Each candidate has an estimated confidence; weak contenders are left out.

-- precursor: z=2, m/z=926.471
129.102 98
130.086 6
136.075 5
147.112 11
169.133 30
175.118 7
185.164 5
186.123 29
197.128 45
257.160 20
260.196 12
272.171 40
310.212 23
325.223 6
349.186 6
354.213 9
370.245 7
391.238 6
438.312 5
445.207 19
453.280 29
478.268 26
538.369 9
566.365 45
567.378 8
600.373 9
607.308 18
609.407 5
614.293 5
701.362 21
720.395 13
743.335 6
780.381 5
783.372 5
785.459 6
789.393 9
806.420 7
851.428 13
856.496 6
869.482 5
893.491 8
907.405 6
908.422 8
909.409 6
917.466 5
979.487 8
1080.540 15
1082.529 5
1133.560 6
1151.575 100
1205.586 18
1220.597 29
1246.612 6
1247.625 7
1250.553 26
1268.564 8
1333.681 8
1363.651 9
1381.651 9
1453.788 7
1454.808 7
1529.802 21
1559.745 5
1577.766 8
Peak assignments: y1-H2O = 129.102; y1-NH3 = 130.086; y1 = 147.112; internal PV-CO = 169.133; internal GK = 186.123; internal PV = 197.128; b3 = 257.160; y2 = 260.196; internal PVI = 310.212; internal KPV = 325.223; b4 = 354.213; y3 = 391.238; internal PVIC[Dioxidation] = 445.207; b5 = 453.280; y4 = 478.268; a6 = 538.369; b6 = 566.365; y5 = 607.308; b7 = 701.362; y6 = 720.395; y14-H2O^2 = 789.393; y7 = 851.428; prec-H2O^2 = 917.466; y8 = 979.487; y9 = 1080.540; y10-H2O = 1133.560; y10 = 1151.575; y11-H2O = 1268.564; y12-H2O = 1381.651; y14-H2O = 1577.766
First choice: AGKPVIC[Dioxidation]ATQMLESMIK
Probability correct: 0.90
Other possibilities: none found
Modifications: dioxidation on C7 | Explained intensity: 67% | Bond coverage: 14 of 16 | Source protein: Pyruvate kinase PKM (PKM, P14618) | Order taken from the database: A1-K3

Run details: The analysed material came from Homo sapiens. Pathological Tau was isolated from post-mortem brain tissue of people with different tauopathies to find disease-specific molecular features. This subset compares progressive supranuclear palsy, corticobasal degeneration and Pick's disease in one brain region (Brodmann area 39). Recorded for this sample: material: brain tissue, Brodmann area 39; extract: sarkosyl-insoluble fraction; clinical group: progressive supranuclear palsy. Peptides were generated by digestion with trypsin. MS instrument: Q Exactive HF | fragmentation: HCD.